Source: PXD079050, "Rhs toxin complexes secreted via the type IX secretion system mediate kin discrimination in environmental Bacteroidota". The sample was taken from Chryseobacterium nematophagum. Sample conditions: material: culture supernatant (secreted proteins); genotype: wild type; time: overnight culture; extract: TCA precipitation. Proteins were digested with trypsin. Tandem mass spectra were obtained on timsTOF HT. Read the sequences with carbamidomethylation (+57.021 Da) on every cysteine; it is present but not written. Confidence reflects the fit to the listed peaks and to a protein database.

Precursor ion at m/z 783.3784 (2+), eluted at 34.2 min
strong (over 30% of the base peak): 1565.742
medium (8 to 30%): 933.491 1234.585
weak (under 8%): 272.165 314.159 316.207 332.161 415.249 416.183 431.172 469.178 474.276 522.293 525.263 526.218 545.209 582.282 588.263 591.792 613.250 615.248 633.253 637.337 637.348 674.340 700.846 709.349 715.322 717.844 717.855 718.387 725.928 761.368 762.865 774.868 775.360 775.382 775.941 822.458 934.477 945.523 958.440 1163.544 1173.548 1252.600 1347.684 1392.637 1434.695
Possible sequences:
* MSLADDE(-h2o)GKYWLR (confidence 85%)
Formula: C70H104N18O21S | Calculated monoisotopic mass: 1564.7344 Da | Matched intensity: 81% | Bonds covered: 8 of 12 | Protein: T9SS C-terminal target domain-containing protein (D1632_04965, A0A3M7LFJ5) | Protein positions: 582-594 | Species: Chryseobacterium nematophagum
Interpreted peaks: b3-H2O at 314.159; b3 at 332.161; y3 at 474.276; y9++ at 582.282; b6-H2O at 615.248; b6 at 633.253; y4 at 637.348; y11++ at 674.340; y12-NH3++ at 709.349; y12++ at 717.855; parent-NH3++ at 774.868; y6 at 822.458; y7 at 933.491; y9 at 1163.544; y10 at 1234.585; y11 at 1347.684; y12 at 1434.695; parent at 1565.742